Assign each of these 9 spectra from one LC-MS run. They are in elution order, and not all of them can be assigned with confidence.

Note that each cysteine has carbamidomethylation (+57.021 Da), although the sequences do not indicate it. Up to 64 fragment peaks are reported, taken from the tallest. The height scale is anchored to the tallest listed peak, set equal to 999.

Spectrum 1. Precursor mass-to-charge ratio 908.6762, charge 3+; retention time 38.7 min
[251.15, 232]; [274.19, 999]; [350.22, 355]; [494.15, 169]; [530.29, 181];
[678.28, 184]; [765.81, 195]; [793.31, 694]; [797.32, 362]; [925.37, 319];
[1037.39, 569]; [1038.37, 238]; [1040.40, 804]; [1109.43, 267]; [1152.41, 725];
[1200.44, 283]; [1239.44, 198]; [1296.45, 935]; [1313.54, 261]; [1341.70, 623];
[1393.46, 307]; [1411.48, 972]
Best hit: HLVCN[Deamidated]GDQDCLDGSDEDDCEDVR
Confidence in the match: 0.90
Elemental formula: C103H158N32O49S3; Error: +1.8 ppm; Intensity explained: 83%; Organism: Homo sapiens; Order not fixed by the main ion series: H1-L2, C4-D7, E16-D17, C19-D21, V22-R23
Assigned peaks:
- 251.15: b2
- 274.19: y2
- 350.22: b3
- 678.28: y5
- 793.31: y6
- 797.32: b7
- 925.37: b8
- 1037.39: y8
- 1040.40: b9
- 1152.41: y9
- 1200.44: b10
- 1239.44: y10
- 1296.45: y11
- 1313.54: b11
- 1393.46: y12-H2O
- 1411.48: y12

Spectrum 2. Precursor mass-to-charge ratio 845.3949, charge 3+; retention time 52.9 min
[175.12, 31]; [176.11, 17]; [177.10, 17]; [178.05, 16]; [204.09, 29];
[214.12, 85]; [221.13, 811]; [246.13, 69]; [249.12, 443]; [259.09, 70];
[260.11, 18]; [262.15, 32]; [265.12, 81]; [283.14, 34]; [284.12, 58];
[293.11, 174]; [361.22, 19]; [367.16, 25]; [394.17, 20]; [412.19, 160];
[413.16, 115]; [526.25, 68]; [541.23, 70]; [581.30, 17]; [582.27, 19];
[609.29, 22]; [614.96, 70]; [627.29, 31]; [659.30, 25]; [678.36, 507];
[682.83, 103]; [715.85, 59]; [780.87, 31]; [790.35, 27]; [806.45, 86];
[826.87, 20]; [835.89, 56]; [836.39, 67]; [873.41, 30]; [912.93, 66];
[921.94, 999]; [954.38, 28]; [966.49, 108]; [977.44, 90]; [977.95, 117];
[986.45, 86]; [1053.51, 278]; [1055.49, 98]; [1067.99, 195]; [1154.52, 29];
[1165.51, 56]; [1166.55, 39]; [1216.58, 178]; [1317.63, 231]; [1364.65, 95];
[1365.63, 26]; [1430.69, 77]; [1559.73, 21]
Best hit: no peptide assigned

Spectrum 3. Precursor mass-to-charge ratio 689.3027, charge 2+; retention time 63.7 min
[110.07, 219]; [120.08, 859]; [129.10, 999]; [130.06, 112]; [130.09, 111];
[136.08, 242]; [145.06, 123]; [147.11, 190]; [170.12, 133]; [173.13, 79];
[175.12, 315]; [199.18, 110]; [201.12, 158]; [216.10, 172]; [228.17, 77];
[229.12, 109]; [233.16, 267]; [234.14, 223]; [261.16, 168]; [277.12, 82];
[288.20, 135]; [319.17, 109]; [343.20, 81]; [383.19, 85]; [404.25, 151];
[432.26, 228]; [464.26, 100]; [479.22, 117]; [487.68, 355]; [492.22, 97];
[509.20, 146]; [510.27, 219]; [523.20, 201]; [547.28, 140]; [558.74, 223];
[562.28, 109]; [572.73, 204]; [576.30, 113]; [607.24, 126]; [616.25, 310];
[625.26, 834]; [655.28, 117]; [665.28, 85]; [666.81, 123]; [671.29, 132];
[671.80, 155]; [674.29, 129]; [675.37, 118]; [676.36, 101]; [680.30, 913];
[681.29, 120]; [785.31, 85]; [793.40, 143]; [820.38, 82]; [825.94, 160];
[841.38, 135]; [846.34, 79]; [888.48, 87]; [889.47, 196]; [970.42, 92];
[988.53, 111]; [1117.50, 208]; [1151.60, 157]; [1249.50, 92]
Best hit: GSFEFPVGDAVSK with a calcium ion in place of two protons (+37.947 Da); the site is not settled
Confidence in the match: 0.75
Assigned peaks:
- 120.08: imm. F
- 129.10: y1-H2O
- 130.09: y1-NH3
- 145.06: b2
- 147.11: y1
- 234.14: y2
- 404.25: y4
- 576.30: y6
- 675.37: y7
- 680.30: precursor-H2O 2+

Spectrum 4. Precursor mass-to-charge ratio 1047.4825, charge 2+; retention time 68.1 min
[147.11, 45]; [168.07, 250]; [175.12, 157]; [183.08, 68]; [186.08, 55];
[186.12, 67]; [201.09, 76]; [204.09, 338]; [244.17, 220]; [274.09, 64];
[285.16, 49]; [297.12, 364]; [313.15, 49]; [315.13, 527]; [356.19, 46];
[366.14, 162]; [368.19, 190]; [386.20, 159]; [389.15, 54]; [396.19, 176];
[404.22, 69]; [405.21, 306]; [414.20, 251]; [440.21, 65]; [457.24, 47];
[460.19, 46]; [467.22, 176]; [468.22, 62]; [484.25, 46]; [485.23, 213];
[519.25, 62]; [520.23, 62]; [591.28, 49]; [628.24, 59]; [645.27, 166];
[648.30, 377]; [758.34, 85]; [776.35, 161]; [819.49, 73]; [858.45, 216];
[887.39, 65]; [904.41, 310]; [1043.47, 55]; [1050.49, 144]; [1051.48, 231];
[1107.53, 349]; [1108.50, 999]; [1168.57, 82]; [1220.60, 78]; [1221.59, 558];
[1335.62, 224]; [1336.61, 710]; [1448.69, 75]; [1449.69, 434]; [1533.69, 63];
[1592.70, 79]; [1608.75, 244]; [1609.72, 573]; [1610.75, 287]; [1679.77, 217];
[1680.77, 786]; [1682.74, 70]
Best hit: EANVACLDLGFQQGADTQ[Deamidated]R
Confidence in the match: 0.95
Elemental formula: C86H136N26O33S; Error: +1.0 ppm; Intensity explained: 69%; Organism: Homo sapiens; Order not fixed by the main ion series: E1-A2, T17-Q18
Assigned peaks:
- 175.12: y1
- 183.08: b2-H2O
- 201.09: b2
- 285.16: int(ANV)
- 297.12: b3-H2O
- 315.13: b3
- 356.19: int(ANVA)
- 386.20: a4
- 389.15: int(CLD)
- 396.19: b4-H2O
- 405.21: y3
- 414.20: b4
- 457.24: a5
- 460.19: int(ACLD)
- 467.22: b5-H2O
- 468.22: b5-NH3
- 485.23: b5
- 520.23: y4
- 591.28: y5
- 628.24: b6-NH3
- 645.27: b6
- 648.30: y6
- 758.34: b7
- 776.35: y7
- 887.39: y8-NH3
- 904.41: y8
- 1043.47: b10
- 1051.48: y9
- 1108.50: y10
- 1221.59: y11
- 1336.61: y12
- 1449.69: y13
- 1592.70: y14-NH3
- 1609.72: y14
- 1680.77: y15

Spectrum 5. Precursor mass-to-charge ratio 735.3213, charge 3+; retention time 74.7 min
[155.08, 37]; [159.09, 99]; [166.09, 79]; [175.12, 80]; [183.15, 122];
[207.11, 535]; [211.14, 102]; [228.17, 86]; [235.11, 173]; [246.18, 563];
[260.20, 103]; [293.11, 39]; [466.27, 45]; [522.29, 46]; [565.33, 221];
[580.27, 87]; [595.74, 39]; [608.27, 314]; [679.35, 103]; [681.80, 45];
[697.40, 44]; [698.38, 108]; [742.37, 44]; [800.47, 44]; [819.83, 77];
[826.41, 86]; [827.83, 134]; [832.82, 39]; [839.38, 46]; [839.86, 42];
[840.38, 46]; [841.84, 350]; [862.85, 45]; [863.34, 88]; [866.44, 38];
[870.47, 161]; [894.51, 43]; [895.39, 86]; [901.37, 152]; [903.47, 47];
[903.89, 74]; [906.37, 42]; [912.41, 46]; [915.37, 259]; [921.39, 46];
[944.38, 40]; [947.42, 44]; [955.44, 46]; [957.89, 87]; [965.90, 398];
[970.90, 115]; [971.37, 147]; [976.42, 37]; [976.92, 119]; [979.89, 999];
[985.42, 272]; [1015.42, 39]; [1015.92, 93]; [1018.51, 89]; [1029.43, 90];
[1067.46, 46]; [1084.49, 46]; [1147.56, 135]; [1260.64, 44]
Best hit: no confident match

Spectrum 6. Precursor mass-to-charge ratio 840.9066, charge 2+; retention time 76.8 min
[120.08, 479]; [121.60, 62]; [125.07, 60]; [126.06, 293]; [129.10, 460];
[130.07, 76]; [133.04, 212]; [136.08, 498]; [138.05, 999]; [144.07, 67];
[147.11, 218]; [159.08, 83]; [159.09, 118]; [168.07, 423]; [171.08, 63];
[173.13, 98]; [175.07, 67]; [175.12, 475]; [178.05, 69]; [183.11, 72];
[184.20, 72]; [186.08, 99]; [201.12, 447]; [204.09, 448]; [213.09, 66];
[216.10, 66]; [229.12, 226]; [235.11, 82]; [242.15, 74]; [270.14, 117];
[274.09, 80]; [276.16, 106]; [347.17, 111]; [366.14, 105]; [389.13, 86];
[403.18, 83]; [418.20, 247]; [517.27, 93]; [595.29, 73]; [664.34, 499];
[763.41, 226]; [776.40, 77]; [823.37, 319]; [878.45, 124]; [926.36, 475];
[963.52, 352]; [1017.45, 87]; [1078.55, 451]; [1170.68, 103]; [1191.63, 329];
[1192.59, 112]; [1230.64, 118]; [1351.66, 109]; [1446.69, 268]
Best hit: SAGNCLDSLVFVAGDR
Confidence in the match: 0.99
Elemental formula: C70H113N21O25S; Error: +2.9 ppm; Intensity explained: 33%; Organism: Homo sapiens; Order not fixed by the main ion series: S1-A2, S8-L9, G14-D15
Assigned peaks:
- 120.08: imm. F
- 133.04: imm. C(cam)
- 159.08: b2
- 175.12: y1
- 216.10: b3
- 347.17: y3
- 418.20: y4
- 517.27: y5
- 664.34: y6
- 763.41: y7
- 963.52: y9
- 1078.55: y10
- 1191.63: y11
- 1351.66: y12

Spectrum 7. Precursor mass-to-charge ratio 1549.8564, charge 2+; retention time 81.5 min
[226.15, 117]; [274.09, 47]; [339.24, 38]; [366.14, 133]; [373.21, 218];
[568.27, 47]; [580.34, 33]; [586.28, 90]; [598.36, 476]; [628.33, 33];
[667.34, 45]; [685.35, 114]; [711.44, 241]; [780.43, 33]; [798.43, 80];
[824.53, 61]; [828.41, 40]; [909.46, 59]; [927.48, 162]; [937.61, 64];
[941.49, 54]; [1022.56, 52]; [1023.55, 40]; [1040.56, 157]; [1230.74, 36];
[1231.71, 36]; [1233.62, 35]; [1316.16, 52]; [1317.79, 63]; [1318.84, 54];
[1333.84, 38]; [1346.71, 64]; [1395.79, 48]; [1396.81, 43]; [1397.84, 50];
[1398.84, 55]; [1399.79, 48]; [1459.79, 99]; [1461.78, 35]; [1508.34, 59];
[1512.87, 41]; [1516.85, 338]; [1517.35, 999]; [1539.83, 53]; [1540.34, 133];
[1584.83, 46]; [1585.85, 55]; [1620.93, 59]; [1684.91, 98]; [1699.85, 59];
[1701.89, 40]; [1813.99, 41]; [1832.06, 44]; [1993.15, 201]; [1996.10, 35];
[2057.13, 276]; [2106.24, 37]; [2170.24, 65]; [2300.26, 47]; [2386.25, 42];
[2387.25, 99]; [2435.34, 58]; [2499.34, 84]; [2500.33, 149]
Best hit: VAEGTQVLELPFKGDDITM[Oxidation]VLILPKPEK selected as M+2
Confidence in the match: 0.90
Elemental formula: C141H234N32O43S; Intensity explained: 77%; Organism: Homo sapiens; Order not fixed by the main ion series: V1-Q6, P11-K13, G14-D15, I17-V20, P24-K25, P26-K28
Assigned peaks:
- 226.15: int(PK)
- 339.24: int(LPK)
- 373.21: y3
- 568.27: b6-H2O
- 580.34: y5-H2O
- 586.28: b6
- 598.36: y5
- 667.34: b7-H2O
- 685.35: b7
- 711.44: y6
- 780.43: b8-H2O
- 798.43: b8
- 824.53: y7
- 909.46: b9-H2O
- 927.48: b9
- 937.61: y8
- 1022.56: b10-H2O
- 1023.55: b10-NH3
- 1040.56: b10
- 1333.84: y12-CH4SO
- 1397.84: y12
- 1398.84: y12 isotope
- 1512.87: y13
- 1516.85: precursor-CH4SO 2+
- 1517.35: precursor-CH4SO 2+ isotope
- 1539.83: precursor-H2O 2+
- 1540.34: precursor-NH3 2+
- 1584.83: b15
- 1620.93: y15-CH4SO
- 1684.91: y15
- 1699.85: b16
- 2057.13: y18
- 2170.24: y19
- 2386.25: b22
- 2387.25: b22 isotope
- 2435.34: b23-CH4SO
- 2499.34: b23
- 2500.33: b23 isotope

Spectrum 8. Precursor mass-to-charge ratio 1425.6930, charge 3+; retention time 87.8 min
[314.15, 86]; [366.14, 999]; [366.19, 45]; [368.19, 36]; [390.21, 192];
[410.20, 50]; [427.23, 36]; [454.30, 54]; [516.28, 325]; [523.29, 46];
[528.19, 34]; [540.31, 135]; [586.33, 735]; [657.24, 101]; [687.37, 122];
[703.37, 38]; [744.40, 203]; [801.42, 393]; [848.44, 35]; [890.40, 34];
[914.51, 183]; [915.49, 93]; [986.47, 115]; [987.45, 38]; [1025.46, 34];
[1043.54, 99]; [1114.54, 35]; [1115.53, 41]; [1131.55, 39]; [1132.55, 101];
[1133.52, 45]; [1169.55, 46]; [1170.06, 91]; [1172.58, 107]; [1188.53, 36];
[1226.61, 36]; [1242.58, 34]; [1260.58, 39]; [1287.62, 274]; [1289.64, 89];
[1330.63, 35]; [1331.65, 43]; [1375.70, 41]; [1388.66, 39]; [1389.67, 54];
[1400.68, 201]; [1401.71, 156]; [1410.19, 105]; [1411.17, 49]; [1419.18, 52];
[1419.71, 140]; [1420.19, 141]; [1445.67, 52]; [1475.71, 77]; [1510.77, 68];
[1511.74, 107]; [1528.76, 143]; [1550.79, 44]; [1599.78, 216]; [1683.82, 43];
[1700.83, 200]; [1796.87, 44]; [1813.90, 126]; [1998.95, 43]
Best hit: QGQIIYN[Deamidated]WQGAQSTQ[Deamidated]DEVAASAILTAQLDEELGGTPVQSR
Confidence in the match: 0.40
Not ruled out: QGQIIYN[Deamidated]WQGAQSTQDEVAASAILTAQLDEELGGTPVQSR selected as M+1, probability 0.40; QGQIIYN[Deamidated]WQGAQ[Deamidated]STQDEVAASAILTAQLDEELGGTPVQSR, probability 0.10
Organism: Homo sapiens
Assigned peaks (top candidate):
- 314.15: b3
- 390.21: y3
- 410.20: b4-NH3
- 427.23: b4
- 523.29: b5-NH3
- 540.31: b5
- 586.33: y5
- 687.37: y6
- 703.37: b6
- 744.40: y7
- 801.42: y8
- 914.51: y9
- 986.47: b8-H2O
- 987.45: b8-NH3
- 1043.54: y10
- 1114.54: b9-H2O
- 1115.53: b9-NH3
- 1132.55: b9
- 1172.58: y11
- 1242.58: b11-H2O
- 1260.58: b11
- 1287.62: y12
- 1388.66: b12
- 1389.67: b12 isotope
- 1400.68: y13
- 1419.71: precursor-H2O 3+
- 1475.71: b13
- 1510.77: y14-H2O
- 1511.74: y14-NH3
- 1528.76: y14
- 1599.78: y15
- 1683.82: y16-NH3
- 1700.83: y16
- 1796.87: y17-NH3
- 1813.90: y17

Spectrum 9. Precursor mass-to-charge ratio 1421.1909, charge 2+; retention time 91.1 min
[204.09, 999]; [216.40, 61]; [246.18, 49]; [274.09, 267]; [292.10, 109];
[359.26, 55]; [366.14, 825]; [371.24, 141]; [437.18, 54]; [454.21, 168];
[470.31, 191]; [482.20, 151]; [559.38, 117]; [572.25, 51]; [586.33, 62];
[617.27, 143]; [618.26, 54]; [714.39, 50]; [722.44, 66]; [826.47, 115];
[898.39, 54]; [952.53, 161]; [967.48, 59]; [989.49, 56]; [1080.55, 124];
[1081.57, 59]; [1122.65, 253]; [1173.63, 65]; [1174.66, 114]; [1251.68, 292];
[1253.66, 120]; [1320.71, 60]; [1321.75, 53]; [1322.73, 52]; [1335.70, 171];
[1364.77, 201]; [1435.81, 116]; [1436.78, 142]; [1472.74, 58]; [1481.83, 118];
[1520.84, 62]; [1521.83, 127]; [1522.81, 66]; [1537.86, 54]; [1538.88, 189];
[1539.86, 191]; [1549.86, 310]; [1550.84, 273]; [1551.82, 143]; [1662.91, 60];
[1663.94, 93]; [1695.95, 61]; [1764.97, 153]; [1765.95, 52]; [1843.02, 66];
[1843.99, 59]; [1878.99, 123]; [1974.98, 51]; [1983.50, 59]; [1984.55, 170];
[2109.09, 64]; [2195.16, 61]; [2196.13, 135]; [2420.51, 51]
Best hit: YGGGFYSTQDTIN[Deamidated]AIEGLTEYSLLVK selected as M+1
Confidence in the match: 0.80
Not ruled out: YGGGFYSTQ[Deamidated]DTINAIEGLTEYSLLVK selected as M+1, probability 0.05
Organism: Homo sapiens
Assigned peaks (top candidate):
- 246.18: y2
- 359.26: y3
- 454.21: a5
- 482.20: b5
- 559.38: y5
- 722.44: y6
- 952.53: y8
- 1122.65: y10
- 1251.68: y11
- 1364.77: y12
- 1435.81: y13
- 1550.84: y14
- 1764.97: y16
- 2109.09: y19
- 2196.13: y20

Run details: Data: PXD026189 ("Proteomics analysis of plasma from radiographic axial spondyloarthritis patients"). Sample source (organism): Homo sapiens. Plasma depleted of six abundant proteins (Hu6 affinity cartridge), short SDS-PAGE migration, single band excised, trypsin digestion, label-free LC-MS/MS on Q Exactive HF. The sample: material: depleted plasma; treatment: adalimumab; clinical group: axial spondyloarthritis, responder. Peptides were produced with trypsin as the protease. Note that the instrument was Q Exactive HF.